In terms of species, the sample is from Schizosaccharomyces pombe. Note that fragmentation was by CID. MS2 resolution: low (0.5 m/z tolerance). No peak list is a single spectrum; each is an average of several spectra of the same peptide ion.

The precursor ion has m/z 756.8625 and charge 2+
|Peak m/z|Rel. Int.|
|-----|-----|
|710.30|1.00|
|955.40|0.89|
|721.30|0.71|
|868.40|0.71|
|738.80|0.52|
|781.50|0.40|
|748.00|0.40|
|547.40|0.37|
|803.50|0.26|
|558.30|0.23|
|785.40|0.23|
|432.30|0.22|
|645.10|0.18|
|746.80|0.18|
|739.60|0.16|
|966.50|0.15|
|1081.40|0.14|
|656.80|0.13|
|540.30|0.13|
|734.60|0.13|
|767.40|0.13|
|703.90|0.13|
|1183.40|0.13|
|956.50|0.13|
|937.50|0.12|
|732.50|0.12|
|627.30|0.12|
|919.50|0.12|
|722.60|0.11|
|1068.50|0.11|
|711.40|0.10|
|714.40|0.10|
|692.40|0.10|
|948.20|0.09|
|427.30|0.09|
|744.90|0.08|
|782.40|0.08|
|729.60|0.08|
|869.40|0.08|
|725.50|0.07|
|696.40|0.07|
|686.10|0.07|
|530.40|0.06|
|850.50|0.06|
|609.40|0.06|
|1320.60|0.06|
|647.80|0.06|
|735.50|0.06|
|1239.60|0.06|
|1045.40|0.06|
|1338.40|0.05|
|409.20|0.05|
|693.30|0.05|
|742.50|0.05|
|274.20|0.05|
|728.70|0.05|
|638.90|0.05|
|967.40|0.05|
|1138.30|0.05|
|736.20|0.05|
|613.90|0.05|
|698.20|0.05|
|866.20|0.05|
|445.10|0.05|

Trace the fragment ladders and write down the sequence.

The 2+ precursor ion, m/z 756.8625, has neutral mass 1511.710 Da.

y series, read from the C-terminus, starting from water plus a proton (19.018):
y2 274.20: +255.18 = possibly R + V
y4 432.30: +158.10 = possibly A + S, or G + T
y5 547.40: +115.10 = D
y6 710.30: +162.90 = Y
y7 781.50: +71.20 = A
y8 868.40: +86.90 = S
y9 955.40: +87.00 = S
y10 1068.50: +113.10 = L/I
y11 1183.40: +114.90 = D
Going from the last y ion to the whole peptide (MH+): 329.32 = a gap (residues unknown)

b series, reading in from the N-terminus, initial value a proton (1.007):
b(n) 445.10: +444.09 = a gap (residues unknown)
b(n) 558.30: +113.20 = L/I
b(n) 645.10: +86.80 = S
b(n) 732.50: +87.40 = S
b(n) 803.50: +71.00 = A
b(n) 966.50: +163.00 = Y
b(n) 1081.40: +114.90 = D
b(n) 1138.30: +56.90 = G
b(n) 1239.60: +101.30 = T
Gap from the last b ion to MH+ - H2O: 255.11 = possibly R + V

Putting the steps together: (329.32 Da)DLSSAYDGT(255.18 Da). This is not a full sequence. Read L as L or I.

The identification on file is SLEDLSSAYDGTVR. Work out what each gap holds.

SLE accounts for the 329.32 gap (calc. 329.159).
VR accounts for the 255.18 gap (calc. 255.170).
Calculated mass 1511.710 Da; observed 1511.710 Da.

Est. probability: 0.99
What each peak is: {"y6": 710.30, "y9": 955.40, "y8": 868.40, "y7": 781.50, "prec-H2O(2+)": 748.00, "y5": 547.40, "b8": 803.50, "b5": 558.30, "b8-H2O": 785.40, "y4": 432.30, "b6": 645.10, "b9": 966.50, "b10": 1081.40, "y12(2+)": 656.80, "b5-H2O": 540.30, "y11": 1183.40, "y9+i": 956.50, "y9-H2O": 937.50, "b7": 732.50, "b6-H2O": 627.30, "y10": 1068.50, "y6+i": 711.40, "b7-H2O": 714.40, "y6-H2O": 692.40, "b4-H2O": 427.30, "y7+i": 782.40, "y8+i": 869.40, "y8-H2O": 850.50, "b13-H2O": 1320.60, "b12": 1239.60, "y2": 274.20, "b9+i": 967.40, "b11": 1138.30, "b4": 445.10}